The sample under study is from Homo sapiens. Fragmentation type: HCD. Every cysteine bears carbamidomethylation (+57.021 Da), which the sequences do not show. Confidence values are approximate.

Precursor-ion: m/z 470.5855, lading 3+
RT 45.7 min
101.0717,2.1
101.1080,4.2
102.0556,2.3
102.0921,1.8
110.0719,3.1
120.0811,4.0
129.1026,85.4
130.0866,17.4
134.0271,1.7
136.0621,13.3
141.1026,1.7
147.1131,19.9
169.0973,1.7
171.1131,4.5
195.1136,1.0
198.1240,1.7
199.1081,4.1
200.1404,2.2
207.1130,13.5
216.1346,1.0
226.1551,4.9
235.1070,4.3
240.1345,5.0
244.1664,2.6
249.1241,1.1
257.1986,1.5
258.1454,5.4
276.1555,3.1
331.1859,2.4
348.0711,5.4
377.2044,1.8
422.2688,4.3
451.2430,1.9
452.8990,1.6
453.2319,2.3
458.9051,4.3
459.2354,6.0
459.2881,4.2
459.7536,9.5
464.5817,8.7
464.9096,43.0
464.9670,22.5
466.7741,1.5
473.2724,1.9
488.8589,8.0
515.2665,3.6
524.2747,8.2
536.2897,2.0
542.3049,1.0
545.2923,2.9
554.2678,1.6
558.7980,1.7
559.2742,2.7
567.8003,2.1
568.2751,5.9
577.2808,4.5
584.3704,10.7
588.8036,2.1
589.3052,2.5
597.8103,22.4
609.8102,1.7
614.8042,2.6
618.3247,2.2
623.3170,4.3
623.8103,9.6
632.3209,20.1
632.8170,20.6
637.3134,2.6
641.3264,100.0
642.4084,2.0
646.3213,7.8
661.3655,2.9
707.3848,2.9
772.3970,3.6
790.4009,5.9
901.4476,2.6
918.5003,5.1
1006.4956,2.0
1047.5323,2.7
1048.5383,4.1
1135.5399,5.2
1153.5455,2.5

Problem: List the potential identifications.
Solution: KSFEKERQTEK (prob. 99%)

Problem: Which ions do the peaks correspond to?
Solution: 101.07 (Q immonium), 101.11 (a1), 102.06 (E immonium), 120.08 (F immonium), 129.10 (y1-H2O), 130.09 (y1-NH3), 147.11 (y1), 198.12 (b2-H2O), 199.11 (b2-NH3), 207.11 (int(SF-CO)), 216.13 (b2), 235.11 (int(SF)), 258.15 (y2-H2O), 276.16 (y2), 331.19 (y5++), 377.20 (y3), 451.24 (y7-NH3++), 459.75 (y7++), 464.58 (precursor-H2O+++), 464.91 (precursor-NH3+++), 515.27 (y8-H2O++), 524.27 (y8++), 542.30 (int(KERQ)), 558.80 (b9-H2O++), 567.80 (b9++), 588.80 (y9-H2O++), 589.31 (y9-H2O++ isotope), 597.81 (y9++), 623.32 (b10-H2O++), 623.81 (b10-NH3++), 632.32 (b10++), 632.82 (y10-NH3++), 641.33 (y10++), 661.37 (y5), 772.40 (y6-H2O), 790.40 (y6), 918.50 (y7)

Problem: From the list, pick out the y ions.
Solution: y1, y2, y3, y5, y6, y7, y8, y9 and y10.